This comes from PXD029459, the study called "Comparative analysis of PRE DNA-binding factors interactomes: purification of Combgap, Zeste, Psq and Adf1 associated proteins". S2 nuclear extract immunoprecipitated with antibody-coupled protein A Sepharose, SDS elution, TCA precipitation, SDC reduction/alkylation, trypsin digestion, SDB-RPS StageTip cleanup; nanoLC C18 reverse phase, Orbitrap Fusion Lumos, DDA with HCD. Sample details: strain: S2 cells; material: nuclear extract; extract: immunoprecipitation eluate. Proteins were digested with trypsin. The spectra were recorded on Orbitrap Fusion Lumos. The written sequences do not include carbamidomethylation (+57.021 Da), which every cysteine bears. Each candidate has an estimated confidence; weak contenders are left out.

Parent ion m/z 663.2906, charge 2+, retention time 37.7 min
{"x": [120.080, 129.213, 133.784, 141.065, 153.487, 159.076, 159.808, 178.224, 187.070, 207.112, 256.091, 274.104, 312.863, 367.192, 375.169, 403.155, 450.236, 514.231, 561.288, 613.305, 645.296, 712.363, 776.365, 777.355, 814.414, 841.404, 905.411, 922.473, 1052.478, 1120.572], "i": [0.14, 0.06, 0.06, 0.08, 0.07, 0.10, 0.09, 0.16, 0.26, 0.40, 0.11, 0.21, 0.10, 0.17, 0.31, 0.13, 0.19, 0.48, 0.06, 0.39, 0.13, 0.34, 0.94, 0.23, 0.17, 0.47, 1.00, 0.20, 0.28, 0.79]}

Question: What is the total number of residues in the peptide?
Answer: 11 residues in total.

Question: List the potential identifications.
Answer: ADSFEYVM(ox)YGK
Est. probability: 99%
Runners-up: none

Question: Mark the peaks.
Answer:
120.080: F immonium
159.076: a2
187.070: b2
256.091: b3-H2O
274.104: b3
367.192: y3
403.155: b4-H2O
450.236: y4-CH4SO
514.231: y4
613.305: y5
712.363: y6-CH4SO
776.365: y6
841.404: y7-CH4SO
905.411: y7
1052.478: y8